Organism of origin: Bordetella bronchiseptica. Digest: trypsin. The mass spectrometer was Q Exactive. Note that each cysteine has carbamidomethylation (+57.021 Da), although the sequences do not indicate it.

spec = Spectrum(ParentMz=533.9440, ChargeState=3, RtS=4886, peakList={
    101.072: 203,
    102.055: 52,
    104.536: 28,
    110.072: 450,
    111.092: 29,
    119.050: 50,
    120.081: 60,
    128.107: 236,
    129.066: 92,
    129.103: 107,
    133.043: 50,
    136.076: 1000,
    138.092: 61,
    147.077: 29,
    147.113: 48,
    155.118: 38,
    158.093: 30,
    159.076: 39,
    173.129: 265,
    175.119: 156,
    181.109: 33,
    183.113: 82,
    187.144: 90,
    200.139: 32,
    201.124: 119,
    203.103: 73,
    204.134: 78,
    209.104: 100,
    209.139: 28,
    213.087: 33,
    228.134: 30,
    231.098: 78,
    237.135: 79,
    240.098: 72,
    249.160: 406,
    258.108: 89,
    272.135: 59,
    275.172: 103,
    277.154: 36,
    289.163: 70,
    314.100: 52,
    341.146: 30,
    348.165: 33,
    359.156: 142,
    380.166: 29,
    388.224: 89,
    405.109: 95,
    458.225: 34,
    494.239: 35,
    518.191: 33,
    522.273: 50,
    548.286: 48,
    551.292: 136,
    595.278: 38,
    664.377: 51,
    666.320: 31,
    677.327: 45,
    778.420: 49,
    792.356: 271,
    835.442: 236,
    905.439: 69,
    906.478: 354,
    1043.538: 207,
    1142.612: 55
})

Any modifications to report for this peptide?
No, none.

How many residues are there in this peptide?
Residue count: 14.

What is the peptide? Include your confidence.
* VTEQVHAGNLYVNR, 99%

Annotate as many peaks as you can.
101.072 immonium Q, 102.055 immonium E, 110.072 immonium H, 129.066 internal AG, 136.076 immonium Y, 158.093 y1-NH3, 173.129 a2, 175.119 y1, 181.109 internal HA-CO, 183.113 b2-H2O, 200.139 internal QV-CO, 201.124 b2, 203.103 internal TE-CO, 209.104 internal HA, 209.139 internal VH-CO, 213.087 internal TE-H2O, 228.134 internal QV, 231.098 internal TE, 237.135 internal VH, 240.098 internal EQ-H2O, 258.108 internal EQ, 272.135 y2-NH3, 289.163 y2, 341.146 internal TEQ-H2O, 359.156 internal TEQ, 380.166 internal HAGN, 458.225 b4, 494.239 internal EQVH, 522.273 y9++, 551.292 y4, 664.377 y5, 677.327 b6-NH3, 778.420 y6, 835.442 y7, 906.478 y8, 1043.538 y9, 1142.612 y10
Probable second peptide in the scan: YIDECLAGK (2+, m/z 534.75): 147.113 y1, 204.134 y2, 275.172 y3, 277.154 b2, 548.286 y5, 792.356 y7, 905.439 y8